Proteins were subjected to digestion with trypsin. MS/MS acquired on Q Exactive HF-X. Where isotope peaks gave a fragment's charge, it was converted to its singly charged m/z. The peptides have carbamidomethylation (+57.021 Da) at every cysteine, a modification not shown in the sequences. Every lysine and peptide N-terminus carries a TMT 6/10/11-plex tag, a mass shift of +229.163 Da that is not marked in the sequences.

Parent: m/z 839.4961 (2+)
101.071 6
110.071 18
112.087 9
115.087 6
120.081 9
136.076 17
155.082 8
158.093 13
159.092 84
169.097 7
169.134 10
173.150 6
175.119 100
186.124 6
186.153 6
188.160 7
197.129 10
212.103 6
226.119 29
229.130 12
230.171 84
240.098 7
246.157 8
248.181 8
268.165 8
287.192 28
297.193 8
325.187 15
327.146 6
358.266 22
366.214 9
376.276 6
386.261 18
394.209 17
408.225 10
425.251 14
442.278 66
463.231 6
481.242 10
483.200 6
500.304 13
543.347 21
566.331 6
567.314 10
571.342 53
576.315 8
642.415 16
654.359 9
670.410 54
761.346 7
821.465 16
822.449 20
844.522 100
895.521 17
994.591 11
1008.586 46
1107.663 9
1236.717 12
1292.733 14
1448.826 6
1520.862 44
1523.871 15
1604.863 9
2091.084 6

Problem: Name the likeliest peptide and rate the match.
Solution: GVGGAVPGAVLEPVAR 99%

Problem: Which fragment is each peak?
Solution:
imm(R-17): 112.087
internal-PG: 155.082
y1-17: 158.093
internal-VP-28: 169.134
y1: 175.119
internal-VP: 197.129
internal-PGA: 226.119
y2-17: 229.130
whole tag: 230.171
y2: 246.157
internal-AVP: 268.165
b1: 287.192
internal-GAVP: 325.187
a2: 358.266
b2: 386.261
y4-17: 425.251
y4: 442.278
b4: 500.304
a5: 543.347
internal-PGAVLE: 567.314
b5: 571.342
a6: 642.415
b6: 670.410
b9: 895.521
b10: 994.591
y10: 1008.586
b12: 1236.717
y14: 1292.733

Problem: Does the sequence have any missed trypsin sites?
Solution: The peptide contains none.